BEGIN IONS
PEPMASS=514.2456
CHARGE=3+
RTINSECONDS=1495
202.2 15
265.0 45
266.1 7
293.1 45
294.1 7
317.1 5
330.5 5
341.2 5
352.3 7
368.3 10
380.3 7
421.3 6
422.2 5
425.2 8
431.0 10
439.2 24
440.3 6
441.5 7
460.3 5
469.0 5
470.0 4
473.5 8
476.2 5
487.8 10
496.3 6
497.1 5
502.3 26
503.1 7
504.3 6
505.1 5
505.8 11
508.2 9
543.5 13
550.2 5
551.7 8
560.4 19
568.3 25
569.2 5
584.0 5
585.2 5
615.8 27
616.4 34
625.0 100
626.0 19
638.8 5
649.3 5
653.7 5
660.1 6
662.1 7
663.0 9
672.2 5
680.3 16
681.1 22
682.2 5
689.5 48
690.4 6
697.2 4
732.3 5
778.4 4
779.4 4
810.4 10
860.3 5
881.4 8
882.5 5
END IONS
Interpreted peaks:
mz,ion
368.3,y3 +SQK[+6.0201]
439.2,y4 +A
568.3,y5 +E
341.2,y6++ +L
810.4,y7 +E
881.4,y8 +A
560.4,y10++ +TH
625.0,y11++ +E
689.5,y12++ +E
293.1,b2 +YE
860.3,b7
431.0,b7++
550.2,y5-H2O
615.8,y11-H2O++
680.3,y12-H2O++
265.0,a2
508.2,prec-H2O+++
440.3,y4 isotope
569.2,y5 isotope
882.5,y8 isotope
Possible sequences: {"YEETHAELEASQK[+6.0201]": "firm"}
Chemical formula: C59[13C]6H99N17O26; Mass error: +0.1 ppm; Matched intensity: 54%; Bonds covered: 9 of 12; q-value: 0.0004; Precursor neutral mass: 1539.715 Da; Order not fixed by the main ion series: T4-H5, S11-K13

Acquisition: Species: Mus musculus. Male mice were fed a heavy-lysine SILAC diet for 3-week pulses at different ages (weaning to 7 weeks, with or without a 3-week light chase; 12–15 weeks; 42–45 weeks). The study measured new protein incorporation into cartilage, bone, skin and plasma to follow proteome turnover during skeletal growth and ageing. Enzyme: trypsin. Fragmentation | CID. Fragment tolerance: 0.5 m/z.